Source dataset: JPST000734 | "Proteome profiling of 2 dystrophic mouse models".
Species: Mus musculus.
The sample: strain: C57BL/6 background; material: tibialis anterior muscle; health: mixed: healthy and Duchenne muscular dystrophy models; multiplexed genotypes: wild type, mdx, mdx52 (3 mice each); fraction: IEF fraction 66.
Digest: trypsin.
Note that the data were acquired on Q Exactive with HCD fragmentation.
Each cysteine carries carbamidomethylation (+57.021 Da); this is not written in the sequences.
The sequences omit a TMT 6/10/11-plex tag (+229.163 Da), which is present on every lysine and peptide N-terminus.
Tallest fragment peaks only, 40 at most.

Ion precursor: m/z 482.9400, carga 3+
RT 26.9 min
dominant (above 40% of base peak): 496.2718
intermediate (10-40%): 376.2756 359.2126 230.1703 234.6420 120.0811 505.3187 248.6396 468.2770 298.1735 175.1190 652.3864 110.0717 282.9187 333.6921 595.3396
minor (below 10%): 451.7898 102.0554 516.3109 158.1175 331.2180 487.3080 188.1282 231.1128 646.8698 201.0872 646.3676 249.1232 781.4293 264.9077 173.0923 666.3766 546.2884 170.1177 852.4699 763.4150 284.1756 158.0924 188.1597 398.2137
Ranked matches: {"EHVAEFEK": 0.99}
Modified residues: only the fixed ones | Theoretical neutral mass: 1445.7920 Da | Error: +4.2 ppm | Matched intensity: 75% | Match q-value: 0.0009 | Protein match: GRIP and coiled-coil domain-containing protein 2 (Gcc2, Q8CHG3) | Residues: 713-720 | Measured neutral mass: 1445.798 Da
Interpreted peaks: 102.06 (imm E) | 110.07 (imm H) | 120.08 (imm F) | 173.09 (int(AE-CO)) | 201.09 (int(AE)) | 230.17 (whole tag) | 248.64 (b2++) | 298.17 (b3++) | 331.22 (a1) | 333.69 (b4++) | 359.21 (b1) | 376.28 (y1) | 398.21 (b5++) | 468.28 (a2) | 487.31 (y2-H2O) | 496.27 (b2) | 505.32 (y2) | 595.34 (b3) | 652.39 (y3) | 666.38 (b4) | 763.42 (y4-H2O) | 781.43 (y4) | 852.47 (y5)